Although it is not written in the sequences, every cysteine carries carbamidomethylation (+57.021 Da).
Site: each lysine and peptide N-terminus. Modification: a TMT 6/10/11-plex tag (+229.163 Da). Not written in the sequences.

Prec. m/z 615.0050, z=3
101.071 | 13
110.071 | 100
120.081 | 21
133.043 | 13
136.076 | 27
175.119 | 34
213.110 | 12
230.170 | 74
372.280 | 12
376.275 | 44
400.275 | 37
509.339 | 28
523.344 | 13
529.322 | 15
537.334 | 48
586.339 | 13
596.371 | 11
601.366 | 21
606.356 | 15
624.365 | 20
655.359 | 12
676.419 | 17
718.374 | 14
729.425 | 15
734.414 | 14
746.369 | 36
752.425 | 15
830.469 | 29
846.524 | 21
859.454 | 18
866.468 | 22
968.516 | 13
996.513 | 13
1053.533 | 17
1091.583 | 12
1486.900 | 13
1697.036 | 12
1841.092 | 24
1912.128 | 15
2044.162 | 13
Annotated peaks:
175.119: y1
601.366: y5
729.425: y6
830.469: y7
1091.583: y9
400.275: b2
537.334: b3
624.365: b4
752.425: b5
866.468: b6
606.356: b4-H2O
734.414: b5-H2O
996.513: b7-NH3
372.280: a2
509.339: a3
596.371: a4
101.071: imm(Q)
110.071: imm(H)
120.081: imm(F)
230.170: cleaved tag
ID: GLHSQNFTQALLER
Estimated probability: 99%
Next best: n/a
Mods: only the fixed ones; Formula: C78[13C]4H132N23[15N]O24; Calculated mass: 1841.9951 Da; Precursor error: -1.0 ppm; Matched intensity: 61%; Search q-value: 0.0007; Source protein: Ribosomal biogenesis protein LAS1L (LAS1L, Q9Y4W2); Position in protein: 388-401; Measured neutral mass: 1841.993 Da

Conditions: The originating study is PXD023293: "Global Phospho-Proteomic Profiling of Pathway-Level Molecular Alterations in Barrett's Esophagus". Organism(s): Homo sapiens. Experimental condition: material: esophageal biopsy; multiplexed: Barrett's esophagus, paired adjacent normal and non-Barrett's control biopsies. The protease here was trypsin. Mass spectrometer: Q Exactive HF-X. Peaks come from MaxQuant's processed lists, in which most multiply charged fragments are given as 1+.